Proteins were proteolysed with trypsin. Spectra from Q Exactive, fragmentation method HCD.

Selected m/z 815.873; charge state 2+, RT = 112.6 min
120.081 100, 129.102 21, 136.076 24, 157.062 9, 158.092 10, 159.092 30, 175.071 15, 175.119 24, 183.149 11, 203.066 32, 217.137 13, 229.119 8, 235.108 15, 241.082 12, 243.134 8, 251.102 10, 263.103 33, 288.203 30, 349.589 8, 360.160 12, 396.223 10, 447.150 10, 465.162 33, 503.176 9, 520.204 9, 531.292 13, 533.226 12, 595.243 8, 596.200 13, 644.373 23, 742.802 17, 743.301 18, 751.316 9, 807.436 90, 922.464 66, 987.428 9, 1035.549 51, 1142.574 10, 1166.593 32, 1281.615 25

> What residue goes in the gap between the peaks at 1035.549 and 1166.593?
Measured gap 131.044 versus residue mass 131.040: a match to methionine (M).

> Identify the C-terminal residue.
Arginine, symbol R.

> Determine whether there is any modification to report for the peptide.
None to report.

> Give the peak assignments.
* 120.081 = imm. F
* 136.076 = imm. Y
* 158.092 = y1-NH3+
* 175.071 = a2+
* 175.119 = y1+
* 203.066 = b2+
* 229.119 = internal-LD
* 235.108 = internal-DF-CO
* 243.134 = internal-EL
* 263.103 = internal-DF
* 288.203 = y2+
* 360.160 = internal-DML
* 447.150 = b4-H2O+
* 465.162 = b4+
* 531.292 = y4+
* 596.200 = b5+
* 644.373 = y5+
* 807.436 = y6+
* 922.464 = y7+
* 1035.549 = y8+
* 1166.593 = y9+
* 1281.615 = y10+

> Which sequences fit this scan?
  SDFDMLDYLNELR	99%

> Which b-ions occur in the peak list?
b2, b4 and b5.

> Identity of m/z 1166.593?
The peak at m/z 1166.593 belongs to y9+, i.e. the last 9 residues (MLDYLNELR), charge 1+.